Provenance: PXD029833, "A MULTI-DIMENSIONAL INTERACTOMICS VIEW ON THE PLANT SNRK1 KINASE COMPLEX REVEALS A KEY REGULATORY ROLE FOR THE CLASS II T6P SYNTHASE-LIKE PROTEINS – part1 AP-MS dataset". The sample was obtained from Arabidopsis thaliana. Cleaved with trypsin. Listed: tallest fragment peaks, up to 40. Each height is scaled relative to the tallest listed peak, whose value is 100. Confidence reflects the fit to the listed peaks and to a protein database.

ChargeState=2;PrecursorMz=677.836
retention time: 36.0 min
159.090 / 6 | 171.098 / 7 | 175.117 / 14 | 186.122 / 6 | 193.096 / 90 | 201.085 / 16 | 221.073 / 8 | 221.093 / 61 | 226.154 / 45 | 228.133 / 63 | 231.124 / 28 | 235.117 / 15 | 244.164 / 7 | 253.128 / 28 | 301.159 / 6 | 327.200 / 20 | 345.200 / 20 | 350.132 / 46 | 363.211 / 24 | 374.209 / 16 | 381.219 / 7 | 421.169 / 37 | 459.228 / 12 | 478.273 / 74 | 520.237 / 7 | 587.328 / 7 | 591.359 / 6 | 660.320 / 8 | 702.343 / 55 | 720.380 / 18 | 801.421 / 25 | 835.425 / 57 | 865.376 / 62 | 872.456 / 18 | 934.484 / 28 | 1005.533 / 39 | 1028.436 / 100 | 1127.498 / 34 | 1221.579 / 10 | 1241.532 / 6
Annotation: 193.096: a2; 201.085: internal EA; 221.093: b2; 226.154: internal PK; 235.117: y2-H2O; 253.128: y2; 350.132: b3; 363.211: y3-H2O; 381.219: y3; 421.169: b4; 478.273: y4; 520.237: b5; 591.359: y5; 835.425: y7; 934.484: y8; 1005.533: y9; 1221.579: b11-H2O
Putative peptide: GYEAVDEIPKHP (very strong, 99%)
Modified residues: none | Elemental formula: C61H91N15O20 | Calculated mass: 1353.6565 Da | Residues the ladder does not order: G1-Y2, D6-E7, H11-P12